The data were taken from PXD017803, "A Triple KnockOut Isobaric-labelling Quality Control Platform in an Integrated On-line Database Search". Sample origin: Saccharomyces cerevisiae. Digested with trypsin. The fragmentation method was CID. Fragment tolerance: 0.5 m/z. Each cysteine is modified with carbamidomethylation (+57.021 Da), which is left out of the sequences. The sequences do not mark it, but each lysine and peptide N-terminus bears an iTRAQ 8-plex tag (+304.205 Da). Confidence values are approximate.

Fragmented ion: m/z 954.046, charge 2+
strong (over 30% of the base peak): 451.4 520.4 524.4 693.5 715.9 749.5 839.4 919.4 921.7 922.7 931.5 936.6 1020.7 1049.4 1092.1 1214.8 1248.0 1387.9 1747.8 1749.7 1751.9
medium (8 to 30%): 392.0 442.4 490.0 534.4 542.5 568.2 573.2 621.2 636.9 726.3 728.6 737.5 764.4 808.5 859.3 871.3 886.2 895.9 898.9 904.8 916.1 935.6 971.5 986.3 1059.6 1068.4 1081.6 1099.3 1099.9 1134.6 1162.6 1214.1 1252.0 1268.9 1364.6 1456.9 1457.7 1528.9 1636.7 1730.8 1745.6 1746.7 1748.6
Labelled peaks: 451.4 y1, 693.5 y3, 808.5 y4, 936.6 y5, 1049.4 y6, 1162.6 y7, 1387.9 y9, 520.4 b2, 971.5 b6, 1099.9 b7, 1214.8 b8, 1456.9 b10, 728.6 b4-NH3, 1081.6 b7-H2O, 1457.7 b10 isotope
Ranking: {"SQPQIIQDNQK": "99%"}
Calculated mass: 1906.0733 Da
Share of listed intensity explained: 32%
From protein: Putative aldehyde dehydrogenase-like protein YHR039C (MSC7, P38694)
Order taken from the database: S1-Q2, P3-Q4, N9-Q10